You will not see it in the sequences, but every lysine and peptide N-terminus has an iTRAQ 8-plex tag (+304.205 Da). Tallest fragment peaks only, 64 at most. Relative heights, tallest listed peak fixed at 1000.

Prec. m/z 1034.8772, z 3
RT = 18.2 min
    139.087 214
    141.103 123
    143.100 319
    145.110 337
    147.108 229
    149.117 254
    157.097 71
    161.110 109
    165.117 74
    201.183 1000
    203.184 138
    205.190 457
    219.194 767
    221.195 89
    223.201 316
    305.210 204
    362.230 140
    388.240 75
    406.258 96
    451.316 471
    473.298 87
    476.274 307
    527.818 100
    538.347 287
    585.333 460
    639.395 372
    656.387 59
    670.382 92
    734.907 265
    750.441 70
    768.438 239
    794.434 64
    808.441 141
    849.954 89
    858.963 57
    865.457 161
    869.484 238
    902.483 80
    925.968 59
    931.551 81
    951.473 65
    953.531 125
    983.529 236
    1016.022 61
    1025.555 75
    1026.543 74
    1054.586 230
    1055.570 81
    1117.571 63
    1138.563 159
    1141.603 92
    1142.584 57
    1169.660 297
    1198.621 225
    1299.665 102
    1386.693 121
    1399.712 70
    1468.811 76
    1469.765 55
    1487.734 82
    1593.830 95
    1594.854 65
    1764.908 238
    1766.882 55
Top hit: TKSEN(+0.98)GLEFTSTGSANTETSK
ID confidence: 0.99
PTMs: deamidation on N5 | Calculated mass: 3101.6132 Da | Explained intensity: 39% | Cleavages seen: 16 of 20 | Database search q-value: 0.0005 | Source protein: Non-selective voltage-gated ion channel VDAC1 (A0A3Q1FGM4) | Residues: 33-53 | Organism: Acanthochromis polyacanthus | Precursor neutral mass: 3101.610 Da | Order not fixed by the main ion series: K2-E4, G6-L7, S14-A15
Peaks accounted for: {"whole tag": 305.210, "b1": 406.258, "y1": 451.316, "b4²⁺": 527.818, "y2": 538.347, "b5²⁺": 585.333, "y3": 639.395, "b7²⁺": 670.382, "b8²⁺": 734.907, "y4": 768.438, "b9²⁺": 808.441, "b10-H2O²⁺": 849.954, "b10²⁺": 858.963, "y5": 869.484, "b11²⁺": 902.483, "y6": 983.529, "b14-H2O²⁺": 1016.022, "b16²⁺": 1117.571, "y8": 1141.603, "b5": 1169.660, "y9": 1198.621, "y10": 1299.665, "y11": 1386.693, "b8": 1468.811, "y12": 1487.734}

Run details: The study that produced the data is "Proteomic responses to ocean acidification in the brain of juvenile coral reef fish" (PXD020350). Source species: Acanthochromis polyacanthus. Conditions of this sample: material: whole brain; time: juvenile, 5 weeks old; extract: protein, tryptic peptides, SCX fractionated; mixed channels: control and elevated CO2 (short-term, long-term, inter-generational) for sensitive and tolerant parental phenotypes. Digestion protease: trypsin. Acquisition instrument: Q Exactive HF.